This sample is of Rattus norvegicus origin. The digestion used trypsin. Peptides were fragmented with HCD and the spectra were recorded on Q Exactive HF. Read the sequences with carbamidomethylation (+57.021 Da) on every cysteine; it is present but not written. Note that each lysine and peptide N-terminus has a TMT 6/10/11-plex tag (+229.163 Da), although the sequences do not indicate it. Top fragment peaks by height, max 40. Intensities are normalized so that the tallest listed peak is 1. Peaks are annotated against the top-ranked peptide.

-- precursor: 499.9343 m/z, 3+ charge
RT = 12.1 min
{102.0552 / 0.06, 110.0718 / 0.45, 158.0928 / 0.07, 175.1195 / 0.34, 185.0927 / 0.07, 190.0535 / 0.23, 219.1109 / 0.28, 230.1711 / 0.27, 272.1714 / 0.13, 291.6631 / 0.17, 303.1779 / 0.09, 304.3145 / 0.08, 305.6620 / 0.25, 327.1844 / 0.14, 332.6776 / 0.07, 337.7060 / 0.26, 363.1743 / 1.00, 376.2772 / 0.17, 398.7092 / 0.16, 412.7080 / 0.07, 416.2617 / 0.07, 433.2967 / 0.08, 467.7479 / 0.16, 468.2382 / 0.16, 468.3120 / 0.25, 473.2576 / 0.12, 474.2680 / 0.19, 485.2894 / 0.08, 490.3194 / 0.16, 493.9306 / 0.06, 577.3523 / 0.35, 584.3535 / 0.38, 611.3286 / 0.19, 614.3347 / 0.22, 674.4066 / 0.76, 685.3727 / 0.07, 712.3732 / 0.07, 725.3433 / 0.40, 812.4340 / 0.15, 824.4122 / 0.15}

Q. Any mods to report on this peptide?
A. No reportable modification.

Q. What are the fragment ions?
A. y1 +R (175.1195), y4 +EAV (474.2680), y5 +H (611.3286), y6 +T (712.3732), b3 +SPA (485.2894), b4 +E (614.3347), b5 +A (685.3727), y1-NH3 (158.0928), prec-H2O(3+) (493.9306), immonium E (102.0552), immonium H (110.0718), intact tag (230.1711)

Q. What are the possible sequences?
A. SPAEATTHEAVR (secure, 99%)